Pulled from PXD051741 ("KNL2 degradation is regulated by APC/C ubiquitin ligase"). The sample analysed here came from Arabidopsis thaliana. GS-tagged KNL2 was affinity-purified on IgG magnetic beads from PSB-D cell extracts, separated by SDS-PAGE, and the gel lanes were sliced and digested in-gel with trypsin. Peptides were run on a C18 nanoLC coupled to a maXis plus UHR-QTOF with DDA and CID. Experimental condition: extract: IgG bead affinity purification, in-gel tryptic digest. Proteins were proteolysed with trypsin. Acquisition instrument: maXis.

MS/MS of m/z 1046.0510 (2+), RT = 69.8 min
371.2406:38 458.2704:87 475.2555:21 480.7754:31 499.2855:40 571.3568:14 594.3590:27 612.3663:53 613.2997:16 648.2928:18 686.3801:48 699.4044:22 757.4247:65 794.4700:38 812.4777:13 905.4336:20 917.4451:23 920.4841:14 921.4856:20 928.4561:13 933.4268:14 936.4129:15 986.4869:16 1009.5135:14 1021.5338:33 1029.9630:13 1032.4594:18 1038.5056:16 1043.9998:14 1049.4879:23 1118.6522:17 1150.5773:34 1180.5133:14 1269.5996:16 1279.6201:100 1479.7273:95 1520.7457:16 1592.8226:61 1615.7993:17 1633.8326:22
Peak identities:
- y3 +PVR, 371.2406
- y4 +S, 458.2704
- y5 +I, 571.3568
- y6 +D, 686.3801
- y7 +A, 757.4247
- y8 +Y, 920.4841
- y9 +T, 1021.5338
- y10 +E, 1150.5773
- y11 +E, 1279.6201
- y13 +SL, 1479.7273
- y14 +L, 1592.8226
- b5, 499.2855
- b6 +L, 612.3663
- b7 +S, 699.4044
- b8 +L, 812.4777
- b14, 1520.7457
- b15 +I, 1633.8326
- b6-H2O, 594.3590
- b8-H2O, 794.4700
- b15-H2O, 1615.7993
Leading candidate: GINTLLSLEETYADISPVR
Reliability: very high
PTMs: none
Cleavages seen: 12 of 18
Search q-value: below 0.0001
Measured neutral mass: 2090.087 Da